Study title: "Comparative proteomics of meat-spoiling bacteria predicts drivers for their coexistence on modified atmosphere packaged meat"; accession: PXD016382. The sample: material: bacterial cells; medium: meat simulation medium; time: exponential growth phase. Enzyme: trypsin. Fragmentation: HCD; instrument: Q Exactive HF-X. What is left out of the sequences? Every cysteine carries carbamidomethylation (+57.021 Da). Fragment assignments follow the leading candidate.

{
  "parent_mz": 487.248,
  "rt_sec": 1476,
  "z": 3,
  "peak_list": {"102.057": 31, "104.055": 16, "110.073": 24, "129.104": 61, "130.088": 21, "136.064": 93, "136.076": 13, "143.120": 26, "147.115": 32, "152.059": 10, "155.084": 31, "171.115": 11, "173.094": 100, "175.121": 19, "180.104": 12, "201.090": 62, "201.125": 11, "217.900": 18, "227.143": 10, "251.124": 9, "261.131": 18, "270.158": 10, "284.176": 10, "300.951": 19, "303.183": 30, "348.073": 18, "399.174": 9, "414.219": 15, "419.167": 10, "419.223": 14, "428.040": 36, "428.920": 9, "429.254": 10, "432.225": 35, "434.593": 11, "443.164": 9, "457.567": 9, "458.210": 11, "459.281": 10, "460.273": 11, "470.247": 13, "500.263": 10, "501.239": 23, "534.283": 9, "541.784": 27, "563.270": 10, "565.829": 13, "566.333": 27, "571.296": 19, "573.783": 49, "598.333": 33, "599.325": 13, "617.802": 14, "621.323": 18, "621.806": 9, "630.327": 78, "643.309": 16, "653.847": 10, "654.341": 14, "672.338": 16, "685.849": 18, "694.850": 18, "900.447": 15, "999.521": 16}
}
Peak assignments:
imm E	102.057
imm M	104.055
imm H	110.073
y1-H2O	129.104
y1-NH3	130.088
y1	147.115
a2	173.094
b2	201.090
y2	284.176
y8++	500.263
y9-CH4SO++	541.784
y9++	573.783
y10-H2O++	621.323
y10-NH3++	621.806
y10++	630.327
y5	643.309
y11-H2O++	685.849
y11++	694.850
y7	900.447
y8	999.521
Proposed sequence: AEIM(+15.99)VEKEETHK (very strong, 99%)
Formula: C61H102N16O23S
Share of listed intensity explained: 45%
From protein: DNA-directed RNA polymerase subunit alpha (rpoA, A0A2R7ZUH6)
Protein positions: 234-245
Organism: Carnobacterium divergens
Precursor neutral mass: 1458.722 Da